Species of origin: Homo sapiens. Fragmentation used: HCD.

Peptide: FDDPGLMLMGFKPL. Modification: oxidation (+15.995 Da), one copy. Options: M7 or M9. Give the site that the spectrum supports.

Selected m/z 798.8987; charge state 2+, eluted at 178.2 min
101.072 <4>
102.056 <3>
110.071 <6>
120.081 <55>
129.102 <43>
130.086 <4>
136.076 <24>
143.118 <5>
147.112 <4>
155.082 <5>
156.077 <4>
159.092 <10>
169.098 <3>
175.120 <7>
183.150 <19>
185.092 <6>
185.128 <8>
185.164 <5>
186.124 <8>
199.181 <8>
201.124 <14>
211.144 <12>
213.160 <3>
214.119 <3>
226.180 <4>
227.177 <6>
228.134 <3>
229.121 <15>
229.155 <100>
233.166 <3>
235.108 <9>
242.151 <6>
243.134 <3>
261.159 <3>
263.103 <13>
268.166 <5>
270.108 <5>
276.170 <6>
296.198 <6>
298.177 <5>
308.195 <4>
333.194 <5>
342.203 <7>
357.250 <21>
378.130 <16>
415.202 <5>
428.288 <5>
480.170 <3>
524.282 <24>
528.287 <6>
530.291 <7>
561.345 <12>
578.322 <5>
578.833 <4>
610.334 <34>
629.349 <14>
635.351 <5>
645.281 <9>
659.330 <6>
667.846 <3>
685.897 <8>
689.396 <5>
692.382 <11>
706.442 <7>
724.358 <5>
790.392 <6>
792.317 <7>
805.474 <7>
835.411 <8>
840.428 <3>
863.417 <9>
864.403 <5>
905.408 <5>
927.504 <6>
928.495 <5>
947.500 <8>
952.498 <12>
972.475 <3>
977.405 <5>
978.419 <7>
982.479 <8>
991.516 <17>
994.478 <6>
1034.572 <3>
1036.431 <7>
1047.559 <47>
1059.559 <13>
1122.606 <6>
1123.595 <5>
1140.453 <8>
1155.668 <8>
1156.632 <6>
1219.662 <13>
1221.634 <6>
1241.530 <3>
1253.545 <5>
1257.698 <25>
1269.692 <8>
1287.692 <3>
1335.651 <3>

The modification must be on M7, not on M9, to fit y6 at 692.382, b7 at 792.317 and y7 at 805.474. The peptide is FDDPGLM[Oxidation]LMGFKPL, with the modification on M7.

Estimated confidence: 99%
Labelled peaks:
120.08 immonium F
211.14 y2-H2O
229.16 y2
235.11 a2
263.10 b2
268.17 internal PGL
270.11 internal DPG
333.19 internal GFK
357.25 y3
378.13 b3
415.20 internal PGLM[Oxidation]
528.29 internal PGLM[Oxidation]L
561.35 y5
610.33 y11^2
645.28 b6
659.33 y12-NH3^2
667.85 y12^2
692.38 y6
792.32 b7
805.47 y7
905.41 b8
952.50 y8
1122.61 y10
1219.66 y11